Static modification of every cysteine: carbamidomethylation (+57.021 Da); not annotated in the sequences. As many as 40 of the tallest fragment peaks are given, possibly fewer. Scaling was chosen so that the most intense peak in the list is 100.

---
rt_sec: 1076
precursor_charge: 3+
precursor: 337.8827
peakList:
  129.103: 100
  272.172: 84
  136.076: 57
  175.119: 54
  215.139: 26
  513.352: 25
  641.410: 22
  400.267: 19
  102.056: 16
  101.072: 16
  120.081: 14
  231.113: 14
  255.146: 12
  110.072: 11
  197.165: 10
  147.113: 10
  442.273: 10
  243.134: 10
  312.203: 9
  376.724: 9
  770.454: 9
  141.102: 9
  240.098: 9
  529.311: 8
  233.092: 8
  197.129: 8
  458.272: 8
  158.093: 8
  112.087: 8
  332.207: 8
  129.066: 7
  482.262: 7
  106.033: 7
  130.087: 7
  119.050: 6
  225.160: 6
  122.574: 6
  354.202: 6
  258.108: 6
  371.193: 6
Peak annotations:
175.119	y1
272.172	y2
400.267	y3
513.352	y4
641.410	y5
770.454	y6
442.273	y7^2+
158.093	y1-NH3
255.146	y2-NH3
376.724	y6-H2O^2+
225.160	b2-NH3
354.202	b3-NH3
482.262	b4-NH3
332.207	precursor-NH3^3+
215.139	int(LE-CO)
240.098	int(EQ-H2O)
243.134	int(LE)
258.108	int(EQ)
371.193	int(LEQ)
101.072	immonium Q
102.056	immonium E
112.087	immonium R-NH3
Ranking:
#1 KLEQLKPR	99%
Modified residues: none
Molecular formula: C45H82N14O12
Precursor error: +2.6 ppm
Cleavages seen: 7 of 7
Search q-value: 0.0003

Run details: The sample originates from Equus caballus. Sample details: material: synovial fluid; extract: native (no depletion). Peptides were produced with trypsin as the protease. These spectra were measured on Q Exactive.